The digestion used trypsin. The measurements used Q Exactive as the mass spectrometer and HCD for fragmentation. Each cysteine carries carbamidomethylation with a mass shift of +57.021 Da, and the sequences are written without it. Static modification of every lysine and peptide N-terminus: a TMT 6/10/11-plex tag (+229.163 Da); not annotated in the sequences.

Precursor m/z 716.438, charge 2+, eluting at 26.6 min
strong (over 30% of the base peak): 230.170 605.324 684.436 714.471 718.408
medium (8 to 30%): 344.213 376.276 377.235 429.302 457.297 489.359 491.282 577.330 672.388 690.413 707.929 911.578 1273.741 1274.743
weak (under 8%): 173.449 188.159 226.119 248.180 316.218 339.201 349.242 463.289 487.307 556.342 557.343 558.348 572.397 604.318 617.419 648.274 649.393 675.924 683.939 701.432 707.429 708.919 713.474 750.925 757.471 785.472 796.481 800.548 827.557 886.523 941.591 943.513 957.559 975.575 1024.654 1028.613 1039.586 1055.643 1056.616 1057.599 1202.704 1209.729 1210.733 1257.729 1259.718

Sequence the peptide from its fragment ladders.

A neutral mass of 1430.861 Da follows from the precursor at m/z 716.438 with charge 2+.

y series, C-terminal end first, starting from the mass of water plus a proton (19.018):
y1 376.276: +357.258 = K(+229.16)
y2 489.359: +113.083 = L/I
y3 617.419: +128.060 = Q
y4 714.471: +97.052 = P
y5 827.557: +113.086 = L/I
y6 941.591: +114.034 = N
y7 1055.643: +114.052 = N
Interval from the last y ion to the full peptide (MH+): 376.23 = F with the terminal +229.16

b ladder from the N-terminus, baseline proton = 1.007:
b1 377.235: +376.228 = F with the terminal +229.16
b2 491.282: +114.047 = N
b3 605.324: +114.042 = N
b4 718.408: +113.084 = L/I
b6 943.513: +225.105 = a gap (could be P + Q, in either order)
Between the last b ion and the whole peptide (MH+ - H2O): 470.35 = a gap (could be K(+229.16) + L/I, in either order)

Sequence matched: FNNIPQIK (theoretical mass 1430.865 Da). The steps do not tell L from I, so the letters chosen there are not shown by the ladders.

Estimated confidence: very high, 99%
Peaks accounted for: {"y1": 376.276, "y2": 489.359, "y3": 617.419, "y4": 714.471, "y5": 827.557, "y6": 941.591, "y7": 1055.643, "b1": 377.235, "b2": 491.282, "b3": 605.324, "b4": 718.408, "b6": 943.513, "b7-17": 1039.586, "a1": 349.242, "a2": 463.289, "a3": 577.330, "a4": 690.413, "precursor-18^2": 707.429, "precursor-17^2": 707.929, "int(PQ)": 226.119, "int(IPQ)": 339.201, "tag ion": 230.170}
Probable second peptide in the scan: VSAANITATQDI, charge 2, m/z 716.90; its peaks: b3 487.307, b4 558.348, b5 672.388, b6 785.472, b7 886.523, b8 957.559